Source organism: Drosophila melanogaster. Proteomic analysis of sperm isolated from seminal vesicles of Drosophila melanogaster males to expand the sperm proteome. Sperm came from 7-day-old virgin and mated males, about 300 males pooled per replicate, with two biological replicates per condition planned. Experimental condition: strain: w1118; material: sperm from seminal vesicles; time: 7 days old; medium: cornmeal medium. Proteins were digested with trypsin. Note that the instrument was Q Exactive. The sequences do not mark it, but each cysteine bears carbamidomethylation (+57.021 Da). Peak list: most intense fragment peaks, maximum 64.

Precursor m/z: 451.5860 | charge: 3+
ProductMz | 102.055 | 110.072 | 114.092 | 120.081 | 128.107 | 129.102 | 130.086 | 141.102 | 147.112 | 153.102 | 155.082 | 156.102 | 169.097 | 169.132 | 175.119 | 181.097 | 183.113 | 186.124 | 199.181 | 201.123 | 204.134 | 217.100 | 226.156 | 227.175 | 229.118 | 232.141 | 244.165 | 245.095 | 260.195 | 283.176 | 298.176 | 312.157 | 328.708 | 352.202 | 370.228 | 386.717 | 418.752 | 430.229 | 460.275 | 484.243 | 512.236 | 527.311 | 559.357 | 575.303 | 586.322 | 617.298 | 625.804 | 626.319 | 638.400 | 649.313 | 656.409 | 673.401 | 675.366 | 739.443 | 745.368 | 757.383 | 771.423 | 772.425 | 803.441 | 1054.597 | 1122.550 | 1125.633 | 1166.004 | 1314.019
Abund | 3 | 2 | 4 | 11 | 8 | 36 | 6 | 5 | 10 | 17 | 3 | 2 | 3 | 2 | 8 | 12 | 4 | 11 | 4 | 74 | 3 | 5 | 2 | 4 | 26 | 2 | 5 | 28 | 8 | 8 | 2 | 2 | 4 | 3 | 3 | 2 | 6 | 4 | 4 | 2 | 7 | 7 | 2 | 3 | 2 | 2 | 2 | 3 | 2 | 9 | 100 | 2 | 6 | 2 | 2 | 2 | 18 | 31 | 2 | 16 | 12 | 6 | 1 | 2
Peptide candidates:
1) DLAPGKPVDAEIK [99%]
Modifications: none
Monoisotopic mass: 1351.7347 Da
Backbone bonds with an ion: 6 of 12
Organism: Drosophila melanogaster
Measured neutral mass: 1351.736 Da
Residues whose order the peaks leave open: D1-L2, A3-K6, P7-V8, A10-E11
Peak annotations: 147.112: y1, 260.195: y2, 460.275: y4, 575.303: y5, 771.423: y7, 229.118: b2, 129.102: y1-H2O, 130.086: y1-NH3, 201.123: a2, 283.176: internal-PGK, 312.157: internal-PVD, 512.236: internal-PVDAE, 102.055: immonium E